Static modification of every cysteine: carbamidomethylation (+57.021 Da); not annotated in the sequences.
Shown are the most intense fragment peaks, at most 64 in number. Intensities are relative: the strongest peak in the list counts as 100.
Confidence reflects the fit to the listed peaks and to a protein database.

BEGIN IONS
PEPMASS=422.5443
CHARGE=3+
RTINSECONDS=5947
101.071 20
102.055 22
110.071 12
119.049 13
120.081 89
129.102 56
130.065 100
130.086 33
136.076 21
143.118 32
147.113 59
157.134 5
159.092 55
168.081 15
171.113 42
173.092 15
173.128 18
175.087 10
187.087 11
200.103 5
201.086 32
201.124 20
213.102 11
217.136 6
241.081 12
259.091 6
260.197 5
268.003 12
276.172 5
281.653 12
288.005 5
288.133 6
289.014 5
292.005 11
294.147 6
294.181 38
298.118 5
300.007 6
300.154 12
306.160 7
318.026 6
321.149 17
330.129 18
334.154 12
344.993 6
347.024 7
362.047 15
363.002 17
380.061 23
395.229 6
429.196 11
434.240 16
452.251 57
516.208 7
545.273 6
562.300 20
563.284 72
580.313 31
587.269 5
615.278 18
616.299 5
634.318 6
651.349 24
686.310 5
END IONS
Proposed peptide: VAEEWAQGTFK (confident)
Mods: none
Chemical formula: C58H84N14O18
Calculated monoisotopic mass: 1264.6088 Da
Mass error: +1.8 ppm
Share of listed intensity explained: 66%
Bond coverage: 9 of 10
Source protein: Argininosuccinate lyase (ASL, P04424)
Position in protein: 70-80
Species: Homo sapiens
Order not fixed by the main ion series: V1-A2
Fragment assignments: 101.071 immonium Q, 102.055 immonium E, 120.081 immonium F, 129.102 y1-H2O, 130.086 y1-NH3, 143.118 a2, 147.113 y1, 159.092 immonium W, 171.113 b2, 173.092 AE-CO internal, 200.103 AQ internal, 201.086 AE internal, 241.081 EE-H2O internal, 259.091 EE internal, 276.172 y2-H2O, 281.653 y5-H2O++, 294.181 y2, 300.154 b3, 330.129 AEE internal, 395.229 y3, 429.196 b4, 434.240 y4-H2O, 452.251 y4, 516.208 AEEW internal, 562.300 y5-H2O, 563.284 y5-NH3, 580.313 y5, 615.278 b5, 634.318 y6-NH3, 651.349 y6, 686.310 b6

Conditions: The specimen is from Homo sapiens. The proteins had been digested by trypsin. For these spectra the fragmentation method was HCD.